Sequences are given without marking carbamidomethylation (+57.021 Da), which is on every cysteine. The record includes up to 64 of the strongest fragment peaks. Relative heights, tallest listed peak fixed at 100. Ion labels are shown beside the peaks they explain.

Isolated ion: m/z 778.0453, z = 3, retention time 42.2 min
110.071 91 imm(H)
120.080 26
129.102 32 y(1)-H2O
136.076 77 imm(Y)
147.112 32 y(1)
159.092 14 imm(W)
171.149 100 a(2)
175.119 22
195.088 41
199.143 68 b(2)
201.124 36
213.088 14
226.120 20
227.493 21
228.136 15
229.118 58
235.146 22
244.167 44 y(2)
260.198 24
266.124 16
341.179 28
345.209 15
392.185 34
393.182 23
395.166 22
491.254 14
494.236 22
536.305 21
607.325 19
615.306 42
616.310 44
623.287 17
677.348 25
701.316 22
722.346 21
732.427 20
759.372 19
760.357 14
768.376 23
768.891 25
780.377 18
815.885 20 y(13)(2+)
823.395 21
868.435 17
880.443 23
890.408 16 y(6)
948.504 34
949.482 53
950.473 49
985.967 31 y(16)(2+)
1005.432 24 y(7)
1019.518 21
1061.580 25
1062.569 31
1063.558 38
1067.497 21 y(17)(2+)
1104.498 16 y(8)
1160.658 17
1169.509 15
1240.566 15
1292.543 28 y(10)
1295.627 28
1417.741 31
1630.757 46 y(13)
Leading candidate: VVYPDKPQLGMVDCWYHPK, 0.99
PTMs: only the fixed ones
Molecular formula: C108H158N26O28S2
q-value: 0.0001
Observed mass: 2331.114 Da

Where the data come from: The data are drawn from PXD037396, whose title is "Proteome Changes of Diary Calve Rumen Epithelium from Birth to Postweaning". The sample analysed here came from Bos taurus. Sample details: strain: Holstein; material: rumen epithelium. The protein sample was treated with trypsin for digestion. MS/MS on Q Exactive HF, fragmentation by HCD.